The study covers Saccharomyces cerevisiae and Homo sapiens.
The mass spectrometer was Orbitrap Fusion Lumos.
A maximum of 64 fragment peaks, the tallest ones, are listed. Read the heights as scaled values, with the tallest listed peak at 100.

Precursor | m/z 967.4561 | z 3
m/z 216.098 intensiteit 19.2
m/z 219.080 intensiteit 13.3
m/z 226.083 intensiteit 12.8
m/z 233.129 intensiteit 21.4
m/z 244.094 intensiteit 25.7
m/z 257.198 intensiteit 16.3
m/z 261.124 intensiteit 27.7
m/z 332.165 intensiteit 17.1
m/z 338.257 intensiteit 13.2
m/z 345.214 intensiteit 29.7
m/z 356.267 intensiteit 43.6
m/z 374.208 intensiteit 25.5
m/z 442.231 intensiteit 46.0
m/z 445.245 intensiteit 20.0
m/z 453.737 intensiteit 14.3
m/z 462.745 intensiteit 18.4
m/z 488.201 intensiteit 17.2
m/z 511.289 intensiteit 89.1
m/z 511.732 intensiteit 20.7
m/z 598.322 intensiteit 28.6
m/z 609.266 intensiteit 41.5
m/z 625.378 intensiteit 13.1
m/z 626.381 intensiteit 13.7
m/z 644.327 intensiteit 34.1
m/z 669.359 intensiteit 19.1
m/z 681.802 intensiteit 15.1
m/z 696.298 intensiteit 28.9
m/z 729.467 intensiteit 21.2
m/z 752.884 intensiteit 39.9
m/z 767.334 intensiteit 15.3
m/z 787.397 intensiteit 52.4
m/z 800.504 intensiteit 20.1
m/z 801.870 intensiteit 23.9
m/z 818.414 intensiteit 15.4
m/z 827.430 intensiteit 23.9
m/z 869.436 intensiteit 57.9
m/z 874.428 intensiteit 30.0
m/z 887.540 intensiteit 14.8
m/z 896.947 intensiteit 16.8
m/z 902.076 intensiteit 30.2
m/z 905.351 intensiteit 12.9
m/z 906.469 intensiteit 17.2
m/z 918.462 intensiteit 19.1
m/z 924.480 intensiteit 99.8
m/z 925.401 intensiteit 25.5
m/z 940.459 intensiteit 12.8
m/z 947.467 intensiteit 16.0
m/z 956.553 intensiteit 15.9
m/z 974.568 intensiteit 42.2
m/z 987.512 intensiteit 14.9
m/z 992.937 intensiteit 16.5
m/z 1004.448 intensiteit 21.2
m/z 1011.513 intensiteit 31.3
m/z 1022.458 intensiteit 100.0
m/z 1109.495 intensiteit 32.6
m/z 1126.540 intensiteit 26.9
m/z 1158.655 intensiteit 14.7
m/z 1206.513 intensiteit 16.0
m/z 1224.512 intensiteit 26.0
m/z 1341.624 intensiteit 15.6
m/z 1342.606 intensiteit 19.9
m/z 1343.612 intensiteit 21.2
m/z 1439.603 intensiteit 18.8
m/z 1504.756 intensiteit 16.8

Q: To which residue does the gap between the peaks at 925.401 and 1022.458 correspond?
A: The step is 97.057; proline (P) has residue mass 97.053 and matches it.

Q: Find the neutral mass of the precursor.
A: (m/z − 1.00728) × 3 = 2899.346 Da.

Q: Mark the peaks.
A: 216.10 is internal GGT, 233.13 is internal PY-CO, 257.20 is b2, 261.12 is internal PY, 338.26 is b3-H2O, 345.21 is y3, 356.27 is b3, 374.21 is internal PYL, 445.25 is internal PYLA, 462.75 is y10-H3PO4^2, 488.20 is internal PSTSD, 511.29 is y5-H3PO4, 511.73 is y10^2, 598.32 is y6-H3PO4, 609.27 is y5, 669.36 is y7-H3PO4, 696.30 is y6, 729.47 is b6, 767.33 is y7, 800.50 is b7, 827.43 is y9-H3PO4, 887.54 is b8, 924.48 is y10-H3PO4, 925.40 is y9, 956.55 is b9-H2O, 974.57 is b9, 1004.45 is y10-H2O, 1011.51 is y11-H3PO4, 1022.46 is y10, 1109.50 is y11, 1126.54 is y12-H3PO4, 1158.66 is b11, 1206.51 is y12-H2O, 1224.51 is y12, 1341.62 is y15-H3PO4, 1342.61 is y15-H3PO4 isotope, 1343.61 is y15-H3PO4 2nd isotope, 1439.60 is y15

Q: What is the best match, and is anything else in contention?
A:
1. KKVPYLASSPSTSDGGTDSPGTASPS[+79.9663]PTK (0.98)

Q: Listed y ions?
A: y3, y5, y6, y7, y9, y10, y11, y12 and y15.